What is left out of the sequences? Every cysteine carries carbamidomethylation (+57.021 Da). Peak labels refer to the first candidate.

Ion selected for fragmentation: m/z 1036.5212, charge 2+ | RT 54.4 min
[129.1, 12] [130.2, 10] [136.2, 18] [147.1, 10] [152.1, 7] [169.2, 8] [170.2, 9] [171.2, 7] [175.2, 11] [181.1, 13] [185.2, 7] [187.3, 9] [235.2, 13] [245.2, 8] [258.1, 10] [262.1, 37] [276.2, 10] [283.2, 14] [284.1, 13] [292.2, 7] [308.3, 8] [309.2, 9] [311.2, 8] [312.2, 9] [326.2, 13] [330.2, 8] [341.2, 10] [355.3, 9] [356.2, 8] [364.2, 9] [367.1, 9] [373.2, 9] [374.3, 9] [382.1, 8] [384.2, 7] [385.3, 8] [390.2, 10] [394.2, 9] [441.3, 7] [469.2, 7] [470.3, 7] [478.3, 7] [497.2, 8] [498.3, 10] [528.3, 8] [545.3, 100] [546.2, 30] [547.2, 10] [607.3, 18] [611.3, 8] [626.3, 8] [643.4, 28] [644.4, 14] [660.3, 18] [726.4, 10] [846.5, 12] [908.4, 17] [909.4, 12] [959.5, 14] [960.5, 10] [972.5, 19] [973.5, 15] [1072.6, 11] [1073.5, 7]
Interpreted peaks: y1 175.2, b2-NH3 245.2, y2-H2O 258.1, b2 262.1, y2 276.2, b3-NH3 373.2, b3 390.2, b4-H2O 469.2, b4-NH3 470.3, y5 545.3, y5 isotope 546.2, y6 660.3, y8 846.5, y9 959.5, y9 isotope 960.5, a9 972.5, y10 1072.6, y10 isotope 1073.5
Possible sequences:
#1 NM[Oxidation]QPGETLLIIADDPATTR (confidence 99%)
PTMs: oxidation on M2 | Elemental formula: C87H146N24O32S | Precursor mass error: +1.1 ppm | Taxon: Escherichia coli | Order taken from the database: N1-M2, P4-L9, A12-D13, P15-T17

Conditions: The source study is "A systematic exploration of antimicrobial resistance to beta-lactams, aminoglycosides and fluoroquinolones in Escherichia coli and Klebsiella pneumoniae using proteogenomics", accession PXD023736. The analysed material came from Escherichia coli. Sample conditions: material: cell pellet; medium: Mueller-Hinton II broth; time: overnight culture. Proteins were proteolysed with trypsin. Precursors were fragmented using HCD; instrument: Orbitrap Fusion Lumos. Fragment tolerance: 0.5 m/z.